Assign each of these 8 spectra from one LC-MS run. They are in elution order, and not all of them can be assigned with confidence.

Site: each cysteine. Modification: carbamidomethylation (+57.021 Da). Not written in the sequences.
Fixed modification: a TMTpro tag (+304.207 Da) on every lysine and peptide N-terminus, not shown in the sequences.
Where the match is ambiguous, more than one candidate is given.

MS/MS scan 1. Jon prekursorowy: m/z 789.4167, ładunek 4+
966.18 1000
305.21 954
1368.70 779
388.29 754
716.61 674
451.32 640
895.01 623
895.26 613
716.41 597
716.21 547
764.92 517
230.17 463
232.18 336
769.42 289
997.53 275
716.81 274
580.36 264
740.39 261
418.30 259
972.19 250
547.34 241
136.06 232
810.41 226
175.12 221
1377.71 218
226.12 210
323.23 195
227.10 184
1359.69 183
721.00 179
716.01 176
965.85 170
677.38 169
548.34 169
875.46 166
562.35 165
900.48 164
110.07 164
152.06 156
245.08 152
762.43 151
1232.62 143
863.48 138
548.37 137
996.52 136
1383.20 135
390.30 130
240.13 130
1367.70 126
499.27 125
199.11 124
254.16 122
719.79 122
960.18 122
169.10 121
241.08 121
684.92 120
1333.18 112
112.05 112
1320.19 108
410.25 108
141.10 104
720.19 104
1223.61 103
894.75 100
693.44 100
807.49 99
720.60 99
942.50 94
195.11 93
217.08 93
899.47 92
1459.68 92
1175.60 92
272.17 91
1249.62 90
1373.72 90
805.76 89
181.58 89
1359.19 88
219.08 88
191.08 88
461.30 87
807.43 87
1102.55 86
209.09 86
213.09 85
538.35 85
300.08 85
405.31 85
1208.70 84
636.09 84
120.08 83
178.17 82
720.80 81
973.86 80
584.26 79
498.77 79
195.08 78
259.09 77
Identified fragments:
- whole tag, 305.21
- a1, 390.30
- b1, 418.30
- y1, 451.32
- b2, 547.34
- y2-H2O, 562.35
- y2, 580.36
- y6++, 684.92
- y3, 693.44
- b4, 762.43
- p-H3PO4++++, 764.92
- y4, 807.49
- b11++, 810.41
- b5, 863.48
- b8, 1249.62
- y17-H3PO4++, 1320.19
Hits: {"IESQTQEEVRDS[Phospho]KENIEK": "near certain"}
PTMs: phosphorylation on S12; Explained intensity: 21%; Stretches of unproven order: S3-Q4, Q6-E8, V9-D11, K13-E14

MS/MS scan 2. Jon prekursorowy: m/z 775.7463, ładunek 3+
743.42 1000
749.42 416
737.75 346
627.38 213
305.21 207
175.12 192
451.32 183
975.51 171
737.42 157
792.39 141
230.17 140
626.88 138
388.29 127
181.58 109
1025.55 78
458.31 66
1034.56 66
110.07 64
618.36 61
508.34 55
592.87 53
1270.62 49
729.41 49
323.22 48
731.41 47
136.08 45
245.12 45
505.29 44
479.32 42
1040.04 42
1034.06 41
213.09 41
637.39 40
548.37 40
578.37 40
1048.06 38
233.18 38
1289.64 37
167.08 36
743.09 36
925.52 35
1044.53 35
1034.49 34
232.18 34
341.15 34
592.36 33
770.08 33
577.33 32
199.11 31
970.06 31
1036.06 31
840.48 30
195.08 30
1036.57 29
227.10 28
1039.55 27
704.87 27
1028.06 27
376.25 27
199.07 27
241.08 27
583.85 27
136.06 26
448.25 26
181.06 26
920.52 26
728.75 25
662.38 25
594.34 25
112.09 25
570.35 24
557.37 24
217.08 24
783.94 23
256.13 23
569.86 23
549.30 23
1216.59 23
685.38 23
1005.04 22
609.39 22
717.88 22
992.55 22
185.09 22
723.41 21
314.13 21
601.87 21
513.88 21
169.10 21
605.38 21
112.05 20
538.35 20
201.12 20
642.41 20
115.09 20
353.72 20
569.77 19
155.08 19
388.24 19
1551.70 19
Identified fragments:
- imm R-NH3, 112.09
- y1, 175.12
- y2-NH3, 245.12
- whole tag, 305.21
- PES internal, 314.13
- y4, 448.25
- b6++, 479.32
- y5, 549.30
- b2-NH3, 557.37
- b8-NH3++, 583.85
- b8++, 592.36
- b9-H3PO4++, 626.88
- y6, 662.38
- y7-H2O, 731.41
- p-H3PO4+++, 743.09
- p-NH3+++, 770.08
- y9, 975.51
- y10-H3PO4, 1044.53
- y12-H3PO4, 1270.62
Hits: {"RLGGLRPES[Phospho]PESLTSVSR": "very likely"}
PTMs: phosphorylation on S9; Explained intensity: 19%; Stretches of unproven order: R1-R6, P7-E8, P10-S12, S15-S17

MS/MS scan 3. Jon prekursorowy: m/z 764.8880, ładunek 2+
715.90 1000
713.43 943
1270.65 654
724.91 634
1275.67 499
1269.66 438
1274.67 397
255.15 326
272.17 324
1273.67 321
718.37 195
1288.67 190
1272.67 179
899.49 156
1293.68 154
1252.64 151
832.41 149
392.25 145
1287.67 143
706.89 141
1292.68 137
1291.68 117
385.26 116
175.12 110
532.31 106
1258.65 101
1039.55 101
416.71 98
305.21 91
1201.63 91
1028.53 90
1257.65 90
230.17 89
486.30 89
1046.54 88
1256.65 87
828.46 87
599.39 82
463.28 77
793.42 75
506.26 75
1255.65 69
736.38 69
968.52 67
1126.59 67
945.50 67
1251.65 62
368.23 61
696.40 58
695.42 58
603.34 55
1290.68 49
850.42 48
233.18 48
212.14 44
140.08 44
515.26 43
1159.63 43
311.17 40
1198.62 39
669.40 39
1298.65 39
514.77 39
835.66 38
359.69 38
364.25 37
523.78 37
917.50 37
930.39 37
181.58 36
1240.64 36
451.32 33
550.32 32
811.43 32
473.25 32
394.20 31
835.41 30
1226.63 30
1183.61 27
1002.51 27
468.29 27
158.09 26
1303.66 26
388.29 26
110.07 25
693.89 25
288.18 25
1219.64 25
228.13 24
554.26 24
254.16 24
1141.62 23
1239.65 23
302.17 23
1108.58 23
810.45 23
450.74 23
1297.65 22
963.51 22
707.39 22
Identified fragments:
- y1-NH3, 158.09
- y1, 175.12
- NL internal, 228.13
- y2-H2O, 254.16
- y2-NH3, 255.15
- y2, 272.17
- whole tag, 305.21
- a1, 364.25
- y3-NH3, 368.23
- y3, 385.26
- b1, 392.25
- b2, 463.28
- y4-H2O, 468.29
- y4, 486.30
- b3-H3PO4, 532.31
- y5, 599.39
- b4-H3PO4, 603.34
- y6-H2O, 695.42
- y6-NH3, 696.40
- y6, 713.43
- p-H3PO4++, 715.90
- b5-H3PO4, 718.37
- y7-H2O, 810.45
- y7-NH3, 811.43
- y7, 828.46
- b6-H3PO4, 832.41
- y8, 899.49
- b6, 930.39
- b7-H3PO4, 945.50
- y9-H3PO4, 968.52
- y10-H3PO4, 1039.55
- b8-H3PO4, 1046.54
- b9-H3PO4, 1159.63
Hits: {"SAS[Phospho]ADNLTLPR": "near certain"}
PTMs: phosphorylation on S3; Explained intensity: 43%; Stretches of unproven order: none

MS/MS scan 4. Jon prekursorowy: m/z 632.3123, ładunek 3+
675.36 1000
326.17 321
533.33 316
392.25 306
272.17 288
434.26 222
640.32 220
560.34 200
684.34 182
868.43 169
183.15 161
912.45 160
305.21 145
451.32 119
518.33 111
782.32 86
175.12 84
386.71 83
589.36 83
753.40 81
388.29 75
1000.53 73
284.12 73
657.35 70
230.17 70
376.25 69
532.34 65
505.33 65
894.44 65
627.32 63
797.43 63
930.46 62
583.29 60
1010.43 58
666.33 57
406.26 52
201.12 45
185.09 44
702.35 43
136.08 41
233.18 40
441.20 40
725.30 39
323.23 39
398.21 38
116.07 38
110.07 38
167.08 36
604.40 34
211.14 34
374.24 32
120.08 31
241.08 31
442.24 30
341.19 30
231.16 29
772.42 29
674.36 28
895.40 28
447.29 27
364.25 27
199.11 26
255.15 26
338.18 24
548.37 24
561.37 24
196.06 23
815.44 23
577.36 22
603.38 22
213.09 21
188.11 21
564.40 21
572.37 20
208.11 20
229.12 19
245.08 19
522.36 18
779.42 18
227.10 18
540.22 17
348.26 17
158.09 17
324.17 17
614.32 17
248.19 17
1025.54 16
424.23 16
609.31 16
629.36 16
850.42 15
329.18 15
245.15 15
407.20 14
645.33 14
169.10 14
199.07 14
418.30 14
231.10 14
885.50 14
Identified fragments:
- y1-NH3, 158.09
- PA internal, 169.10
- y1, 175.12
- PI-CO internal, 183.15
- DP-CO internal, 185.09
- ID-CO internal, 201.12
- PI internal, 211.14
- DP internal, 213.09
- ID internal, 229.12
- y2-NH3, 255.15
- y2, 272.17
- PAD internal, 284.12
- whole tag, 305.21
- DPI internal, 326.17
- y3-H3PO4, 341.19
- a1, 364.25
- b1, 392.25
- DPID internal, 441.20
- y4-H3PO4, 442.24
- a3, 532.34
- y4, 540.22
- b3, 560.34
- y6-H3PO4, 627.32
- b4-H2O, 657.35
- b4, 675.36
- y7-H3PO4, 684.34
- y6, 725.30
- b5, 772.42
- y7, 782.32
- y8-H3PO4, 797.43
- b6, 885.50
- y8, 895.40
- y9-H3PO4, 912.45
- b7, 1000.53
- y9, 1010.43
- y10-H3PO4, 1025.54
Hits: {"SPADPIDLGGQTS[Phospho]PR": "very likely"}
PTMs: phosphorylation on S13; Explained intensity: 56%; Stretches of unproven order: P2-A3, G10-Q11, T12-S13

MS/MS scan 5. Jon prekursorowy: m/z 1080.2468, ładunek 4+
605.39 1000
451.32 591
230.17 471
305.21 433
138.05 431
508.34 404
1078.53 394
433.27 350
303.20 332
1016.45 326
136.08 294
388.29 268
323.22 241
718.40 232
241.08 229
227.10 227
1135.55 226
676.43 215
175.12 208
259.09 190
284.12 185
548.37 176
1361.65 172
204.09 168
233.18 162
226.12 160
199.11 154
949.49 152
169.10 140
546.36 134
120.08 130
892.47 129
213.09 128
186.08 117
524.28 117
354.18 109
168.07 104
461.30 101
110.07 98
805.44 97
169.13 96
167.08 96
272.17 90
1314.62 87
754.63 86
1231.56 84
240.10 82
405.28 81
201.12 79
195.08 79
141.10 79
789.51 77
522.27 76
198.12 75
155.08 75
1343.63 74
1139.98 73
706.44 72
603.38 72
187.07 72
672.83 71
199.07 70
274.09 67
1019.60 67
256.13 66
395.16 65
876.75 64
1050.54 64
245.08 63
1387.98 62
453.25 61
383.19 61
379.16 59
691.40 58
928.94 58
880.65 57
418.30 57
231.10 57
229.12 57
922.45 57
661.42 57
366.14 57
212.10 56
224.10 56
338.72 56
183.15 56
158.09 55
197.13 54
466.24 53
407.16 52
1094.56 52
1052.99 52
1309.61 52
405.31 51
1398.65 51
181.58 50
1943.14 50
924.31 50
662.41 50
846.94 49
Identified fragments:
- imm F, 120.08
- imm Y, 136.08
- TPG internal, 256.13
- EGP internal, 284.12
- y3++, 303.20
- whole tag, 305.21
- a1, 405.28
- b1, 433.27
- y1, 451.32
- y2, 508.34
- b2, 546.36
- b3, 603.38
- y3, 605.39
- y4, 706.44
- b4, 718.40
- b5, 805.44
- b6, 892.47
- b7, 949.49
- a8, 1050.54
- b8, 1078.53
- b9, 1135.55
- b11-H2O, 1343.63
- b11, 1361.65
Hits: {"QLGDSSGEGPEFVEEEEEVALRSDSEGS[Phospho]DYTPGK": "long shot", "QLGDSSGEGPEFVEEEEEVALRSDS[Phospho]EGSDYTPGK": "long shot", "QLGDSSGEGPEFVEEEEEVALRS[Phospho]DSEGSDYTPGK": "long shot", "QLGDSSGEGPEFVEEEEEVALRSDSEGSDY[Phospho]TPGK": "long shot"}
The fragments leave the site open.

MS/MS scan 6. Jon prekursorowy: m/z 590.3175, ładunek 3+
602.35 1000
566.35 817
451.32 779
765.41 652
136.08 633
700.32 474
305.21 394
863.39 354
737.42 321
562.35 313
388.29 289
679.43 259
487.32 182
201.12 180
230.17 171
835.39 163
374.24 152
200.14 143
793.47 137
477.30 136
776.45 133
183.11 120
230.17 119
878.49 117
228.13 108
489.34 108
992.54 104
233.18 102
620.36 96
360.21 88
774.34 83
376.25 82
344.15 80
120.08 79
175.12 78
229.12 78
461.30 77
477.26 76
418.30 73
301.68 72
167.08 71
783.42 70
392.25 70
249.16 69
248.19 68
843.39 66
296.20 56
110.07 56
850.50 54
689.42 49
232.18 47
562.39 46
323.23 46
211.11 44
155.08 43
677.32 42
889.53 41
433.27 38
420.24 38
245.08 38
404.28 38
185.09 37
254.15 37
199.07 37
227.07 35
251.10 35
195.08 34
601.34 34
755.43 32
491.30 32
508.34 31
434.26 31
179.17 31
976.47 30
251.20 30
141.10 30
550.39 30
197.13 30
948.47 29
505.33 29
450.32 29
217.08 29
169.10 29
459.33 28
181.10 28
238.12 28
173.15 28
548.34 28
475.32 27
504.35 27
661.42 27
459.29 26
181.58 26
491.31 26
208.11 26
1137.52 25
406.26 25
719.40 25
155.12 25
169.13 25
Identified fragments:
- imm Y, 136.08
- LN-CO internal, 200.14
- LD-CO internal, 201.12
- LN internal, 228.13
- LD internal, 229.12
- whole tag, 305.21
- y1, 451.32
- b2-H3PO4, 487.32
- y2-H2O, 548.34
- y2, 566.35
- b3-H3PO4, 602.35
- y3-H2O, 661.42
- y3, 679.43
- b3, 700.32
- b4-H3PO4, 765.41
- y4-NH3, 776.45
- y4, 793.47
- a4, 835.39
- b4, 863.39
- b5-H3PO4, 878.49
- y5-NH3, 889.53
- a5, 948.47
- b5, 976.47
- b6-H3PO4, 992.54
Hits: {"S[Phospho]LDYLNLDK": "near certain"}
PTMs: phosphorylation on S1; Explained intensity: 59%; Stretches of unproven order: S1-D3

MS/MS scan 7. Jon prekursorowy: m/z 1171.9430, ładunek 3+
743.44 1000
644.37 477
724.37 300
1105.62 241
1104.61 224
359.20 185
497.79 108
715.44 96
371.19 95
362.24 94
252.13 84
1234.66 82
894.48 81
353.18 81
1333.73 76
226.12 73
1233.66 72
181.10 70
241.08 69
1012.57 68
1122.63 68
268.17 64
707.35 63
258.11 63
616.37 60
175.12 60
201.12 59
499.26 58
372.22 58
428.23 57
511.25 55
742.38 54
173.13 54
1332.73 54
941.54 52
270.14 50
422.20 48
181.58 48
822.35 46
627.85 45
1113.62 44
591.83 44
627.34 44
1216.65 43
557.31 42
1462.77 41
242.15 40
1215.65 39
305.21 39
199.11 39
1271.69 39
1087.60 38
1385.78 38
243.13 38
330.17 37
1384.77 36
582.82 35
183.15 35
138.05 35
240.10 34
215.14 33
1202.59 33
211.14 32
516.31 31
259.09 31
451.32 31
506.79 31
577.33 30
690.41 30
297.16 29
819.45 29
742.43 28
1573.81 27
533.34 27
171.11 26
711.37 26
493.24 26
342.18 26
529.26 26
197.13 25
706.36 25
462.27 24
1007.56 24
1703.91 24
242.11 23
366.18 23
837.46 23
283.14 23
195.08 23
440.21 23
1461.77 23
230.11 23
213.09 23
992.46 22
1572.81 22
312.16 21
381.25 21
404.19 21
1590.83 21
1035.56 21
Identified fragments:
- LG internal, 171.11
- LS-CO internal, 173.13
- y1, 175.12
- PT-H2O internal, 181.10
- PL-CO internal, 183.15
- VP internal, 197.13
- PT internal, 199.11
- LS internal, 201.12
- PL internal, 211.14
- LE-CO internal, 215.14
- PQ internal, 226.12
- QE-CO internal, 230.11
- QE-H2O internal, 240.10
- LQ internal, 242.15
- LE internal, 243.13
- PTA-H2O internal, 252.13
- QE internal, 258.11
- PLG internal, 268.17
- PTA internal, 270.14
- PGQ internal, 283.14
- PQA internal, 297.16
- whole tag, 305.21
- SLE-H2O internal, 312.16
- SLE internal, 330.17
- y3-NH3, 342.18
- ELQ-H2O internal, 353.18
- y3, 359.20
- b1, 362.24
- ELQ internal, 371.19
- PLGL internal, 381.25
- y4-H3PO4, 428.23
- y5-H3PO4, 499.26
- b3, 516.31
- PTATSA internal, 529.26
- a4, 616.37
- b4-NH3, 627.34
- b4, 644.37
- y13-NH3++, 707.35
- a5, 715.44
- y7-H3PO4, 724.37
- b5, 743.44
- y7, 822.35
- y8-H3PO4, 837.46
- y9-H3PO4, 894.48
- b7, 941.54
- y9, 992.46
- y10-H3PO4, 1007.56
- b8, 1012.57
- y11-H3PO4, 1104.61
- y11-H3PO4 isotope, 1105.62
- b9, 1113.62
- y11, 1202.59
- y12-H3PO4, 1233.66
- y12-H3PO4 isotope, 1234.66
- b11, 1271.69
- y13-H3PO4, 1332.73
- y13-H3PO4 isotope, 1333.73
- b12, 1384.77
- b12 isotope, 1385.78
- y14-H3PO4, 1461.77
Hits: {"GPGQVPTATSALSLELQEVEPLGLPQAS[Phospho]PSR": "near certain"}
PTMs: phosphorylation on S28; Explained intensity: 78%; Stretches of unproven order: P2-G3, P6-T7, S10-A11, S13-E20, P21-L22, G23-L24, P25-S28, P29-S30

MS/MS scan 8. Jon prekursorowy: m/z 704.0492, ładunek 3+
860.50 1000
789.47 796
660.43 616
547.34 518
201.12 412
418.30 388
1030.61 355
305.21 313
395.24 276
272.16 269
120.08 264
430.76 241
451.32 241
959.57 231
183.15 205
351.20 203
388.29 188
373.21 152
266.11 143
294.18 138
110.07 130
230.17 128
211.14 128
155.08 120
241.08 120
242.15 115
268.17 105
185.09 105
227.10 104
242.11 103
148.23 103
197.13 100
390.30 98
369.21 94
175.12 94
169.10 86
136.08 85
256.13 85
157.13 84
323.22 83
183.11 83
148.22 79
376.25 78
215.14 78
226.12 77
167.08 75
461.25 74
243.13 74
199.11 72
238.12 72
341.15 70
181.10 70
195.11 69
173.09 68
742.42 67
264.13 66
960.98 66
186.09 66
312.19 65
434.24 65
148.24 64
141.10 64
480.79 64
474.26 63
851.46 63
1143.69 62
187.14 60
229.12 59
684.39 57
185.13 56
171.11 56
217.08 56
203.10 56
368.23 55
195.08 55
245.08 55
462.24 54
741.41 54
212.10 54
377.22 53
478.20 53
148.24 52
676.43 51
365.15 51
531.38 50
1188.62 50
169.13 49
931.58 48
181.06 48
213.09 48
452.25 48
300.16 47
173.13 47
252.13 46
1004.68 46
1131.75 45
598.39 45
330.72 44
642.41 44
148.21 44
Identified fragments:
- GP internal, 155.08
- AI-CO internal, 157.13
- AV internal, 171.11
- TA internal, 173.09
- PL-CO internal, 183.15
- TT-H2O internal, 185.09
- AI internal, 185.13
- QG internal, 186.09
- LT-CO internal, 187.14
- LT-H2O internal, 197.13
- y2-H3PO4, 201.12
- TT internal, 203.10
- PL internal, 211.14
- LT internal, 215.14
- IQ internal, 242.15
- EI internal, 243.13
- GPL internal, 268.17
- y3-H3PO4, 272.16
- PLT-H2O internal, 294.18
- EAV internal, 300.16
- whole tag, 305.21
- PLT internal, 312.19
- GPLT internal, 369.21
- y4-H3PO4, 373.21
- a1, 390.30
- b1, 418.30
- y5-H3PO4, 474.26
- b2, 547.34
- b3-H2O, 642.41
- b3, 660.43
- y7-H3PO4, 684.39
- y8-H3PO4, 741.41
- b4, 789.47
- b5, 860.50
- a6, 931.58
- b6, 959.57
- b7, 1030.61
- b8, 1143.69
Hits: {"IEIEAVAIQGPLTTAS[Phospho]L": "very likely"}
PTMs: phosphorylation on S16; Explained intensity: 58%; Stretches of unproven order: Q9-L17

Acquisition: The sample material stems from Homo sapiens. The sample: material: cortical organoids. The protease used was trypsin. MS instrument: Orbitrap Fusion Lumos | fragmentation: HCD.